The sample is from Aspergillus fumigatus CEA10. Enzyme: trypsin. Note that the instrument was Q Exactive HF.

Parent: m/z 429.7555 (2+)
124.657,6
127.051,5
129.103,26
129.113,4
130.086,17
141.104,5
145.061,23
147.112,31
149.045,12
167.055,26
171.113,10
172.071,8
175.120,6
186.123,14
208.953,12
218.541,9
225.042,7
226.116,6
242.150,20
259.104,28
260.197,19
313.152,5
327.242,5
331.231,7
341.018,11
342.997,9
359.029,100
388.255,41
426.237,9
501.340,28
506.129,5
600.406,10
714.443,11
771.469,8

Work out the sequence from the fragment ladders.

Converting the precursor at m/z 429.7555 (2+) to neutral mass gives 857.496 Da.

Take water plus a proton (19.018) as the start and read the y series from the C-terminus:
y1 147.112: +128.094 = K
y2 260.197: +113.085 = L/I
y3 331.231: +71.034 = A
y4 388.255: +57.024 = G
y5 501.340: +113.085 = L/I
y6 600.406: +99.066 = V
y7 714.443: +114.037 = N
y8 771.469: +57.026 = G
Difference between MH+ and the last y ion: 87.03 = S

The b-ion series, read from the N-terminus, with a start of 1.007 (one proton):
b2 145.061: +144.054 = maybe G + S; order not shown
b3 259.104: +114.043 = N

Answer: the peptide is SGNVIGALK, with calculated mass 857.497 Da. The steps do not tell L from I, so the letters chosen there are not shown by the ladders.

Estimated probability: 99%
What each peak is: 147.112 y1, 260.197 y2, 331.231 y3, 388.255 y4, 501.340 y5, 600.406 y6, 714.443 y7, 771.469 y8, 145.061 b2, 259.104 b3, 129.103 y1-18, 130.086 y1-17, 127.051 b2-18, 171.113 internal IG, 172.071 internal GN, 242.150 internal IGA